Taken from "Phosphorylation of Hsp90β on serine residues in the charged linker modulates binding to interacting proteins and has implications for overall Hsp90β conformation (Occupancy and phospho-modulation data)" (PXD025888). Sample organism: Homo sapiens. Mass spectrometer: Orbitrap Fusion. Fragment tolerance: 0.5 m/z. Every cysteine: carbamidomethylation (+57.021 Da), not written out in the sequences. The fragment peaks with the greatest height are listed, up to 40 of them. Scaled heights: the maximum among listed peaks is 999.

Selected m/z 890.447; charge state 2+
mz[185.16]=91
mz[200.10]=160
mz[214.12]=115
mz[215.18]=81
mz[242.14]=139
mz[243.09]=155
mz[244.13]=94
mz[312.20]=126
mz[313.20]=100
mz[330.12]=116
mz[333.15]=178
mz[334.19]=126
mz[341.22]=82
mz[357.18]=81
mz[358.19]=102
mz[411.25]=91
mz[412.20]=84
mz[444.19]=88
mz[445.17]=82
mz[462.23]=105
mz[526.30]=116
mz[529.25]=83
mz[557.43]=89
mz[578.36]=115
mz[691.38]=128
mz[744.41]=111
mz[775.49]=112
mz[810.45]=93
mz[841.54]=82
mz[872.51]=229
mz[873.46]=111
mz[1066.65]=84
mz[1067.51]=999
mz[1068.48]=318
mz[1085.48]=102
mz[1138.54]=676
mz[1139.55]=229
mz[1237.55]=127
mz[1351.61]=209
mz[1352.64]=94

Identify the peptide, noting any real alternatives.
* IESVNVAPENAGTQQGR[Label:13C(6)15N(4)] [almost certain, 99%]

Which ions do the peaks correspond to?
185.16  y1
242.14  y2
243.09  b2
312.20  b3-H2O
330.12  b3
411.25  b4-H2O
526.30  b5-NH3
810.45  b8
1067.51  y10
1068.48  y10 iso1
1138.54  y11
1139.55  y11 iso1
1237.55  y12
1351.61  y13
1352.64  y13 iso1

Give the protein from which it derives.
Transcription factor E2F8 (E2F8, A0AVK6), residues 765 to 781.

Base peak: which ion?
m/z 1067.51 corresponds to y10, i.e. the last 10 residues (PENAGTQQGR), charge 1+.